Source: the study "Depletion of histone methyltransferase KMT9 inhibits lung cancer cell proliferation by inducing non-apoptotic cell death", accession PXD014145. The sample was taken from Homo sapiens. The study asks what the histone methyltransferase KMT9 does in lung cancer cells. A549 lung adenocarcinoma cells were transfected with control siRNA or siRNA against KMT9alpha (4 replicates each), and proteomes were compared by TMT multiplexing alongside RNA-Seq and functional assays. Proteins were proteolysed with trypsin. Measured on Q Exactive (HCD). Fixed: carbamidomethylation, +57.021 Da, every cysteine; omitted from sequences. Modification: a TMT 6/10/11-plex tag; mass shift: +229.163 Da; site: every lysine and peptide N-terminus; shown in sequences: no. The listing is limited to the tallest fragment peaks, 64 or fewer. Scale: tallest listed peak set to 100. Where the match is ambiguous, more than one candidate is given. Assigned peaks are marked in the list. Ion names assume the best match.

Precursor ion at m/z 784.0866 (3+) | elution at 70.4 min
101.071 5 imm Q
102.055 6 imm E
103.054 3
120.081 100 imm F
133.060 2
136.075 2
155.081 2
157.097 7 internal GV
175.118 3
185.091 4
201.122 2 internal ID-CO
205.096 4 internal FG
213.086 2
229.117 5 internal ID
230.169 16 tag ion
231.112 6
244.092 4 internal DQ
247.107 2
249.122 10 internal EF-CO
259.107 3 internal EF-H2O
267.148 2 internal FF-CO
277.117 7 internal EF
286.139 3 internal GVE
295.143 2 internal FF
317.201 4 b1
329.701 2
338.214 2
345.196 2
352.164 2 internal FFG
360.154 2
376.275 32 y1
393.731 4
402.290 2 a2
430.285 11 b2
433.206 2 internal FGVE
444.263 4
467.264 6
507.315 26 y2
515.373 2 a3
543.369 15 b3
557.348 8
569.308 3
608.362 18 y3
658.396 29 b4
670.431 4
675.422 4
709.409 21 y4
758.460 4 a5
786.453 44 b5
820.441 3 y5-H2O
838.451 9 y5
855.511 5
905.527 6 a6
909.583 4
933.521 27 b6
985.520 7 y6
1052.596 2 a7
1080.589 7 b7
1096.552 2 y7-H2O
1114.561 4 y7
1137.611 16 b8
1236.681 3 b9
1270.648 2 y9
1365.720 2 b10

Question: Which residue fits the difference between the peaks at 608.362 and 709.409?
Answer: The peaks are 101.047 apart, matching threonine (T) with residue mass 101.048.

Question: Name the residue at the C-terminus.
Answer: K (lysine).

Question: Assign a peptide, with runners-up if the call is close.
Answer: SLIDQFFGVEFETTMK, very strong, 99%

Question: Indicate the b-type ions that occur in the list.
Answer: b1, b2, b3, b4, b5, b6, b7, b8, b9 and b10.

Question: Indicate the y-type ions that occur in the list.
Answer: y1, y2, y3, y4, y5, y6, y7 and y9.

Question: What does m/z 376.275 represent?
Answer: The ion observed at m/z 376.275 is y1. It represents the last residue (K), charge 1+.

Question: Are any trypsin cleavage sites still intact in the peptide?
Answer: No site was missed.